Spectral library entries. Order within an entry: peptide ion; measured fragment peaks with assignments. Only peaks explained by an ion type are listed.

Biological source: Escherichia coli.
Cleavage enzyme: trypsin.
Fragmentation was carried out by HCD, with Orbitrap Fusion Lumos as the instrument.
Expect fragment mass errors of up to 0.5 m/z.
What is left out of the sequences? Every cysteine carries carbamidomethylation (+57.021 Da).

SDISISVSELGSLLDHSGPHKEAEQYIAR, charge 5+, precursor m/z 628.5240
650.46|37 = y5; 655.71|28 = y17+++; 741.44|44 = y20+++; 779.50|26 = y6; 812.26|100 = y14++; 850.54|46 = y7
869.51|48 = y15++; 926.04|41 = y16++; 979.60|51 = y8; 980.59|28 = y8 13C; 982.84|34 = y17++; 1054.86|96 = y19++
Posterior probability: 0.90

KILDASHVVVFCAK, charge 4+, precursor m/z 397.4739
120.19|100 = immonium F; 129.21|45 = y1-H2O; 147.22|16 = y1; 218.22|17 = y2; 225.19|11 = b2-NH3; 242.19|6 = b2
374.47|20 = b7-H2O++; 378.27|26 = y3; 383.37|54 = b7++; 432.92|19 = b8++; 482.42|7 = b9++; 525.27|21 = y4
526.20|6 = y4 13C; 628.41|9 = b6; 765.48|22 = b7; 766.44|9 = b7 13C
Posterior probability: 0.99